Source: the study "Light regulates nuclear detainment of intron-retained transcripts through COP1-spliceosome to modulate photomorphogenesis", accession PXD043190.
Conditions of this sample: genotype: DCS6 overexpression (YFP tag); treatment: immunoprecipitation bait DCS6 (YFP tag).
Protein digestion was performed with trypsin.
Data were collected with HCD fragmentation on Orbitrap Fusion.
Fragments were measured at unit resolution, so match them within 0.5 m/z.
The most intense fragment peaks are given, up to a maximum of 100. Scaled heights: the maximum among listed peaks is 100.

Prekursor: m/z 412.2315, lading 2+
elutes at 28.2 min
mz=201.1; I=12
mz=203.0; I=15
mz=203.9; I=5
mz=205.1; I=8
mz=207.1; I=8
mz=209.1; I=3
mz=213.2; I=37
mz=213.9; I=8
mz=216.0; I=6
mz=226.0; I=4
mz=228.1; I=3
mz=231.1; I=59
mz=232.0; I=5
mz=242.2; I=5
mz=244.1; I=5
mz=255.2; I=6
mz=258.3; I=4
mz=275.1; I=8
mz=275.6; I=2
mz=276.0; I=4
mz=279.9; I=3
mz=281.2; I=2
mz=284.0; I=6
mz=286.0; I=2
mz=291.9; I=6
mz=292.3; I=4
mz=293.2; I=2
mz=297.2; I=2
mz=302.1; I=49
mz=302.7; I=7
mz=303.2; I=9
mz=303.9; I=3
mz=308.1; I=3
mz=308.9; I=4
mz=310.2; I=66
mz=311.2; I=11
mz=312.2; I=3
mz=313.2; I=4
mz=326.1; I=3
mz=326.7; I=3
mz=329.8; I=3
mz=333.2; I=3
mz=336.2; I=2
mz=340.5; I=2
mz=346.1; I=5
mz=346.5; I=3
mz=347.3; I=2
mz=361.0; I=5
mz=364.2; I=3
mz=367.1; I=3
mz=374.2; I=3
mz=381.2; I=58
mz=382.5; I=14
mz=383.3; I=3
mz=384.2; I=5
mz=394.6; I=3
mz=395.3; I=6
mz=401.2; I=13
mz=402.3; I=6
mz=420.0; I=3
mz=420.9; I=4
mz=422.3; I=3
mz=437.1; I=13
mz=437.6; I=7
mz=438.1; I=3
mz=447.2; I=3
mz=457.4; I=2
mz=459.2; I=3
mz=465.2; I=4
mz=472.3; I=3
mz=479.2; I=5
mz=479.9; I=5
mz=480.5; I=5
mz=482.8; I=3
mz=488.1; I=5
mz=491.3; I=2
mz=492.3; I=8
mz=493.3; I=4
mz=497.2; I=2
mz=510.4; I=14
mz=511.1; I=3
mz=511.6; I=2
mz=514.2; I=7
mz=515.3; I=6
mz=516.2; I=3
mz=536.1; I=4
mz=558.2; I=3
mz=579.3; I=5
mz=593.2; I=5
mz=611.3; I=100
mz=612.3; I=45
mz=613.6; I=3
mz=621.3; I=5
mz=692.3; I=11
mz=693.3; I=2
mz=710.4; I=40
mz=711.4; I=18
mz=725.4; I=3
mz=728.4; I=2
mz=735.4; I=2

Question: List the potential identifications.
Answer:
1. LVTEAYK, probability 98%

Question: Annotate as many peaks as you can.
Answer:
- b2, 213.2
- y2, 310.2
- y3, 381.2
- y4-H2O, 492.3
- y4, 510.4
- b5, 514.2
- y5, 611.3
- y5 isotope, 612.3
- y6-H2O, 692.3
- y6, 710.4
- y6 isotope, 711.4

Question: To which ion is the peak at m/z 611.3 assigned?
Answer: m/z 611.3 corresponds to y5, i.e. the last 5 residues (TEAYK), charge 1+.

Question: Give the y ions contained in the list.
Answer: y2, y3, y4, y5 and y6.